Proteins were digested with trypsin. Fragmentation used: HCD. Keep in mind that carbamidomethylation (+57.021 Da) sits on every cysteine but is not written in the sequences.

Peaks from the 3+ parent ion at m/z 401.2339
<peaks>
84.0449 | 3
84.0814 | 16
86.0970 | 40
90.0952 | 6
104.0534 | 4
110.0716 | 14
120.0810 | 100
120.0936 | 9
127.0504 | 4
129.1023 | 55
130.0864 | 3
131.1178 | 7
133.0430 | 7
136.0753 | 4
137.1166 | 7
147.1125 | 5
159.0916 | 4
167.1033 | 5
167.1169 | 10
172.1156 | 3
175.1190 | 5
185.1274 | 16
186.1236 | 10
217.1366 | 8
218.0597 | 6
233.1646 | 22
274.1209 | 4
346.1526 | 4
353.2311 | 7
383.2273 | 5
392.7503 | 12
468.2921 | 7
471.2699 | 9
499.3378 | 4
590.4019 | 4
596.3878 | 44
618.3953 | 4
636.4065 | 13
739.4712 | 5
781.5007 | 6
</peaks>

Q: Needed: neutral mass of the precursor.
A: Result 1200.680 Da; calc: (m/z − 1.00728) × 3.

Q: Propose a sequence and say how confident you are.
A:
- FLCGKPVRPK (confidence 99%)

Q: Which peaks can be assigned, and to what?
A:
84.0814 immonium K-NH3
86.0970 immonium L/I
120.0810 immonium F
129.1023 y1-H2O+
130.0864 y1-NH3+
133.0430 immonium C(cam)
147.1125 y1+
186.1236 internal GK
218.0597 internal CG
233.1646 a2+
274.1209 internal LC
346.1526 internal CGK
353.2311 internal PVR
471.2699 y8++
499.3378 y4+
596.3878 y5+
781.5007 y7+

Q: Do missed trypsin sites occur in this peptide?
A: The peptide contains none.

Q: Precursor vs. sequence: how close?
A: theoretical_mz=401.2340; error=-0.2 ppm.

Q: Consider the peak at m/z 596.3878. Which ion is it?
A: What appears at m/z 596.3878 is y5+, namely the last 5 residues (PVRPK), charge 1+.